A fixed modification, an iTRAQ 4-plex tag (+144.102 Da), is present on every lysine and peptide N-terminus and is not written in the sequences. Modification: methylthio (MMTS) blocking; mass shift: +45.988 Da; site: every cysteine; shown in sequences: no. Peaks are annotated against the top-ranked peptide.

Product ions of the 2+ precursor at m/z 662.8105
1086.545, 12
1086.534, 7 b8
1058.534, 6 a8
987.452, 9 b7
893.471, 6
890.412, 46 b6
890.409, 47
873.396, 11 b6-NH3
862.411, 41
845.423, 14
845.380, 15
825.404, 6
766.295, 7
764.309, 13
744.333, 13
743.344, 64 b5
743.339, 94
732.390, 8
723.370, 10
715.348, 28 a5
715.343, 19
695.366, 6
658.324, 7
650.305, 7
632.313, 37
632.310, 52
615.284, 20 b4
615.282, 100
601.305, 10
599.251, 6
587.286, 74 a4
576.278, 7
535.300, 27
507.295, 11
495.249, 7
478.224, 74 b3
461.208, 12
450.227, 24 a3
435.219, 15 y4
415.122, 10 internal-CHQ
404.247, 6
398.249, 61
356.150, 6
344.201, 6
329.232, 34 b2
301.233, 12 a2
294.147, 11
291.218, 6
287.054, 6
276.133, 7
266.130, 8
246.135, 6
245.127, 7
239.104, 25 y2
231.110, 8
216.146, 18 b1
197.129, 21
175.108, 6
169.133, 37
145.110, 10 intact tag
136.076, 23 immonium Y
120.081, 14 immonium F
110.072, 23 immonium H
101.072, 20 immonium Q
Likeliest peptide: ALCHQFPVYG, 0.99
Calculated monoisotopic mass: 1323.6226 Da
Backbone bonds with an ion: 8 of 9
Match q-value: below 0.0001
Protein: Serine hydroxymethyltransferase (glyA, B5ELV3)
Taxon: Acidithiobacillus ferrooxidans

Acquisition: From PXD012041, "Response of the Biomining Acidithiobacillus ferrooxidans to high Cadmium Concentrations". Source species: Acidithiobacillus ferrooxidans ATCC 53993. The sample: strain: ATCC 53993; material: cells; itraq mix: control (114), adapted to 100 mM CdSO4 (115), 60 min shock in 75 mM CdSO4 (116). Digested with trypsin. Instrument: TripleTOF 5600.